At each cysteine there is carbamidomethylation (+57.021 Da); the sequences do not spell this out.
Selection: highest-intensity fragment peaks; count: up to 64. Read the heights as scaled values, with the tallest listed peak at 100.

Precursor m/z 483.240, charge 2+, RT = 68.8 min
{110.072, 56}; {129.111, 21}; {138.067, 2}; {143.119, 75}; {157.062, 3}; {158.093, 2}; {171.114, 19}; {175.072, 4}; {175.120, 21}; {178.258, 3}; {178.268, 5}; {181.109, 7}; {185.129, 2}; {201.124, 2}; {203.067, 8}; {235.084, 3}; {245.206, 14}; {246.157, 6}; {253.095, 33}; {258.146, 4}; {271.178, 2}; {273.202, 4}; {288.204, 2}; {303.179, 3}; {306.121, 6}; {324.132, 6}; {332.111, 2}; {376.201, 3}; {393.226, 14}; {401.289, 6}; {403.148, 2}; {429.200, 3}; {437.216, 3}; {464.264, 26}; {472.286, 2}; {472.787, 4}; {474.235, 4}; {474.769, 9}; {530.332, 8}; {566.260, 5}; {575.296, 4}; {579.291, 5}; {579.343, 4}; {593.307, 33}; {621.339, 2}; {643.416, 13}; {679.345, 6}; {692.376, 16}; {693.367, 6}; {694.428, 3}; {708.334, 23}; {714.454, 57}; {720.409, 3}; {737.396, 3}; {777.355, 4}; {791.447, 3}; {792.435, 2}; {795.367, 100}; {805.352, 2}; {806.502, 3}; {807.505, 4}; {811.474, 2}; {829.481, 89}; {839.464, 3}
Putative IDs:
- GLSDEAFAR	99%
Chemical formula: C41H64N12O15
Calculated mass: 964.4614 Da
Explained intensity: 45%
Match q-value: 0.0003
Taxon: Rhizobium etli
Precursor neutral mass: 964.465 Da
What each peak is:
mz,ion
175.120,y(1)
246.157,y(2)
393.226,y(3)
464.264,y(4)
593.307,y(5)
708.334,y(6)
795.367,y(7)
171.114,b(2)
258.146,b(3)
158.093,y(1)-NH3
376.201,y(3)-NH3
575.296,y(5)-H2O
777.355,y(7)-H2O
143.119,a(2)
474.235,precursor-H2O++
175.072,internal SD-CO
201.124,internal LS
203.067,internal SD
332.111,internal SDE
403.148,internal SDEA

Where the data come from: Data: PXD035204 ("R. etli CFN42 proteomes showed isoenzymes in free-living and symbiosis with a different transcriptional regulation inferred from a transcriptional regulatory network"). Material from Rhizobium etli CFN 42 was analysed. Conditions of this sample: strain: CFN42; material: bacteroids from root nodules; setting: symbiosis with Phaseolus vulgaris; time: 18 days post-inoculation. The proteins were cleaved with trypsin. Recorded with HCD fragmentation (instrument: LTQ).